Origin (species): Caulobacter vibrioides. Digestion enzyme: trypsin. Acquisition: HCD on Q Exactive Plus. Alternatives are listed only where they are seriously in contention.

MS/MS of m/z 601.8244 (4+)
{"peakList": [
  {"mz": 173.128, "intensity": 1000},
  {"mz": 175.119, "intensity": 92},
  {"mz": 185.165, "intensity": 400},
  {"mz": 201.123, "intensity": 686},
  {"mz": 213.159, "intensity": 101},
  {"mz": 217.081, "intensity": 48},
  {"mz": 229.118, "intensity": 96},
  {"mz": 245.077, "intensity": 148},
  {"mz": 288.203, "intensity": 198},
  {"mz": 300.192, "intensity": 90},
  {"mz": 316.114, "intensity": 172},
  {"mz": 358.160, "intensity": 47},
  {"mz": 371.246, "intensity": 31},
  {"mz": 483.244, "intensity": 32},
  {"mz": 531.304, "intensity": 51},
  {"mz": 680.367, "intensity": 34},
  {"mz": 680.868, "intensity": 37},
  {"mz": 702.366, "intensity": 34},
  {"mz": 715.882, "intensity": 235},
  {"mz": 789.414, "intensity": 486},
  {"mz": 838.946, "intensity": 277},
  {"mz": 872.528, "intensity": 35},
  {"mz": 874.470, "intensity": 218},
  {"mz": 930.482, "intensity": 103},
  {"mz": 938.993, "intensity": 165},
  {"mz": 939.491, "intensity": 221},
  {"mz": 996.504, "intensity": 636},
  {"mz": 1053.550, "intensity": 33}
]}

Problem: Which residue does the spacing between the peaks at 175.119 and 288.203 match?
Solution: The residue matching the gap of 113.084 is leucine or isoleucine (L/I), residue mass 113.084.

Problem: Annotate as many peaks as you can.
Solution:
ion	m/z
y1 +R	175.119
y2 +L	288.203
y11^2	680.367
y12^2 +A	715.882
y13^2 +F	789.414
y14^2 +V	838.946
y15^2 +A	874.470
y16^2 +E	938.993
y17^2 +D	996.504
y18^3 +I	702.366
b2 +SL	201.123
b3 +V	300.192
y16-17^2	930.482
a2	173.128
internal LV-28	185.165
internal LV	213.159
internal SE	217.081
internal ID	229.118
internal DE	245.077
internal DEA	316.114
internal IDE	358.160
y11^2+i	680.868
y16^2+i	939.491

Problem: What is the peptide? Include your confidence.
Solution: SLVIDEAVFASERDVVKEELR
Reliability: 99%

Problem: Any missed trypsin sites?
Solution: 2 found, after R13 and K17.

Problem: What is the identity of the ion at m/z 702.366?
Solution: You are looking at y18^3 at m/z 702.366, which corresponds to the last 18 residues (IDEAVFASERDVVKEELR), charge 3+.

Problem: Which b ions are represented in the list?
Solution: b2 and b3.

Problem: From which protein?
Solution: Peptidase, M16 family (CCNA_03699, A0A0H3CC94), residues 151 to 171.